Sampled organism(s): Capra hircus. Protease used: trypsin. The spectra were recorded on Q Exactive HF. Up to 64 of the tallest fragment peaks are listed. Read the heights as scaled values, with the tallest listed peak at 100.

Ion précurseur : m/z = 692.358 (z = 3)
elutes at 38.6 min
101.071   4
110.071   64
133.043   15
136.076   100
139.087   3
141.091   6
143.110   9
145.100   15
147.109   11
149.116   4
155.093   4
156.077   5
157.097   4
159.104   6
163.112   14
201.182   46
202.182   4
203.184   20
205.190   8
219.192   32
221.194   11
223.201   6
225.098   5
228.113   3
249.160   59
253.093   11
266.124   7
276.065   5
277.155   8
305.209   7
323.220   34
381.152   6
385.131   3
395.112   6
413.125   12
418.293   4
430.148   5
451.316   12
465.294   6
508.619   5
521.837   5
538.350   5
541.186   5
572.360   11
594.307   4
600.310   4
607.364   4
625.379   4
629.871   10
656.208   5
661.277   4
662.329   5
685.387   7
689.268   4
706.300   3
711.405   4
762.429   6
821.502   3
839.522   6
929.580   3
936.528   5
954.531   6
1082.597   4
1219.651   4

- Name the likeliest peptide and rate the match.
  [iTRAQ8plex]-YIC[Carbamidomethyl]DHQDTLSSK[iTRAQ8plex]
Reliability: confident, 98%
Lower-ranked matches: none

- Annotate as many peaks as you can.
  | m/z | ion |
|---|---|
| 101.07 | imm(Q) |
| 110.07 | imm(H) |
| 133.04 | imm(C(cam)) |
| 136.08 | imm(Y) |
| 305.21 | intact tag |
| 381.15 | DHQ internal |
| 413.13 | C[Carbamidomethyl]DH internal |
| 451.32 | y(1) |
| 538.35 | y(2) |
| 607.36 | y(3)-H2O |
| 625.38 | y(3) |
| 821.50 | y(5)-H2O |
| 839.52 | y(5) |
| 936.53 | y(6)-H2O |
| 954.53 | y(6) |
| 1082.60 | y(7) |
| 1219.65 | y(8) |

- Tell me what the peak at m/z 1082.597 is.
  It is y(7) at m/z 1082.597: the last 7 residues (QDTLSSK), charge 1+.